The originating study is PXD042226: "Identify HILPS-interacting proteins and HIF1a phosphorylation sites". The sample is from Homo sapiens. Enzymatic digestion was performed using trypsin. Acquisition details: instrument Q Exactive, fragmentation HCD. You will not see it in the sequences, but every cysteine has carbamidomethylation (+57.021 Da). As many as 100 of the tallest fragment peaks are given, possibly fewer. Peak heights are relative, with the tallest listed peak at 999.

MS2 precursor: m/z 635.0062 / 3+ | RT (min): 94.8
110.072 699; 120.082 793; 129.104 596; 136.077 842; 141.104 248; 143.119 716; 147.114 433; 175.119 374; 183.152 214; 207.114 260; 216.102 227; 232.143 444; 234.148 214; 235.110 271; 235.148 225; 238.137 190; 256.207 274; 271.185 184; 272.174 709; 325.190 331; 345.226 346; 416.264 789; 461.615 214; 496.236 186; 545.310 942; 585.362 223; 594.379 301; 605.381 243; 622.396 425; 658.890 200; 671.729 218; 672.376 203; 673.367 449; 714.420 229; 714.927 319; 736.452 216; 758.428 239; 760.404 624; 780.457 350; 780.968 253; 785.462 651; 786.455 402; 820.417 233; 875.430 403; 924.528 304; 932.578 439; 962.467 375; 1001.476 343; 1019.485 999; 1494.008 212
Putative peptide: APNILLYVGSDSQEALGR (confident, 99%)
Molecular formula: C83H135N23O28
Cleavages seen: 12 of 17
Protein: Biotin--protein ligase (HLCS, P50747)
Residues whose order the peaks leave open: A1-L6
Fragment ions: 136.077 [immonium Y]; 141.104 [a2]; 175.119 [y1]; 216.102 [int. SQ]; 232.143 [y2]; 325.190 [int. PNI]; 345.226 [y3]; 416.264 [y4]; 545.310 [y5]; 605.381 [b6-17]; 622.396 [b6]; 673.367 [y6]; 714.420 [int. PNILLY]; 760.404 [y7]; 785.462 [b7]; 875.430 [y8]; 924.528 [b9-17]; 962.467 [y9]; 1001.476 [y10-18]; 1019.485 [y10]